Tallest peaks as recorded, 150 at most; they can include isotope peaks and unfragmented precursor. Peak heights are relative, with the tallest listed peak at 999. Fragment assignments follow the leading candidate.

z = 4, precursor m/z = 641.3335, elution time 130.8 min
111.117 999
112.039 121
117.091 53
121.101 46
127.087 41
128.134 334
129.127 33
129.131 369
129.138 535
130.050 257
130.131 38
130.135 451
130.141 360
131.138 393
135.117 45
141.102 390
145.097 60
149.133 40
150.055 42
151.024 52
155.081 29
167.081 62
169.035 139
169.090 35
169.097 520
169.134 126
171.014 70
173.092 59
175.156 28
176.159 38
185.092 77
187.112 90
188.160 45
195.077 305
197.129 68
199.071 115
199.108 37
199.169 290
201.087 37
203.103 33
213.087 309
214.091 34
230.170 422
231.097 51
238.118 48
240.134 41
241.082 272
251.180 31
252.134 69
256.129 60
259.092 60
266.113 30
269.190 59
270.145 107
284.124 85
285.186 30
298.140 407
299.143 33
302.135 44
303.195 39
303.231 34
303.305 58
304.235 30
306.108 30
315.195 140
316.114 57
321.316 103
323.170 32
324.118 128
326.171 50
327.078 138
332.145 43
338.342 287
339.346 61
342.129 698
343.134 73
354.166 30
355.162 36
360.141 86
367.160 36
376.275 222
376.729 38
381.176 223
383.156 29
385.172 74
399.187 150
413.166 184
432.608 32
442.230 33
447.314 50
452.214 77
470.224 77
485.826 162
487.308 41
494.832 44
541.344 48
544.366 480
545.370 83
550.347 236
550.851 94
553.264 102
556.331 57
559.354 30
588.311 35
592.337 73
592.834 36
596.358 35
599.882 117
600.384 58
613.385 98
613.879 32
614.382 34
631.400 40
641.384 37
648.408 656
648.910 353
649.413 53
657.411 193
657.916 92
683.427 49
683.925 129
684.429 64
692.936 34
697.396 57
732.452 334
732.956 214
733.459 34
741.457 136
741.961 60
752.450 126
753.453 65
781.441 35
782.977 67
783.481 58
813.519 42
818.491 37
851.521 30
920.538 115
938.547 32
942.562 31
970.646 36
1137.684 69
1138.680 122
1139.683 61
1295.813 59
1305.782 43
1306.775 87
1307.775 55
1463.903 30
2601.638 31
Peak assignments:
| m/z | ion |
|---|---|
| 342.129 | b3-H2O |
| 648.408 | y8-H3PO4^2+ |
| 129.138 | reporter |
| 544.366 | y3 |
| 130.135 | reporter |
| 230.170 | tag ion |
| 298.140 | int PAE |
| 131.138 | reporter |
| 129.131 | reporter |
| 130.141 | reporter |
| 648.910 | y8-H3PO4^2+ isotope |
| 732.452 | y10-H3PO4^2+ |
| 128.134 | reporter |
| 241.082 | b2-H2O |
| 550.347 | y6-H3PO4^2+ |
| 376.275 | y1 |
| 732.956 | y10-H3PO4^2+ isotope |
| 413.166 | b4-H2O |
| 485.826 | y5-H3PO4^2+ |
| 399.187 | int ETAP |
| 683.925 | y9-H3PO4^2+ |
| 599.882 | y7-H3PO4^2+ |
| 270.145 | int TAP |
| 613.385 | y4-H3PO4 |
| 550.851 | y6-H3PO4^2+ isotope |
| 360.141 | b3 |
| 284.124 | int ETA-H2O |
| 545.370 | y3 isotope |
| 470.224 | int PAETA |
| 343.134 | b3-H2O isotope |
| 252.134 | int TAP-H2O |
| 782.977 | y11-H3PO4^2+ |
| 684.429 | y9-H3PO4^2+ isotope |
| 259.092 | b2 |
| 1295.813 | y8-H3PO4 |
| 600.384 | y7-H3PO4^2+ isotope |
| 783.481 | y11-H3PO4^2+ isotope |
| 697.396 | y8^2+ |
| 649.413 | y8-H3PO4^2+ 2nd isotope |
| 231.097 | a2 |
| 326.171 | int PVE |
| 447.314 | y2 |
| 683.427 | int PVEK[+229.1629] |
| 302.135 | int ETA |
| 332.145 | a3 |
| 240.134 | int APA |
| 130.131 | reporter |
| 818.491 | y12-H3PO4^2+ |
| 970.646 | y5-H3PO4 |
| 781.441 | y10^2+ |
| 733.459 | y10-H3PO4^2+ 2nd isotope |
| 129.127 | reporter |
| 299.143 | int PAE isotope |
| 1463.903 | y10-H3PO4 |
| 851.521 | int PAPVEK[+229.1629] |
Shortlist:
#1 [+42.0106]-SETAPAETATPAPVEK[+229.1629]S[+79.9663]PAK[+229.1629], almost certain
Elemental formula: C103[13C]8H183N24[15N]2O40P
Protein: Histone H1.5 (H1-5, P16401)
Protein positions: 2-21
Observed mass: 2561.305 Da
Order not shown by the fragments: S1-E2, A4-T10, P11-A12, P13-S17

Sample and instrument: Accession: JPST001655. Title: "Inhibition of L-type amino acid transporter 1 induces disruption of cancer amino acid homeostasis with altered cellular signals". Species of origin: Homo sapiens. The sample: material: biliary tract cancer cells; strain: KKU-055; time: 30 min; extract: Fe(III)-IMAC phosphopeptide enrichment. Cleavage enzyme: trypsin. Instrument: Q Exactive.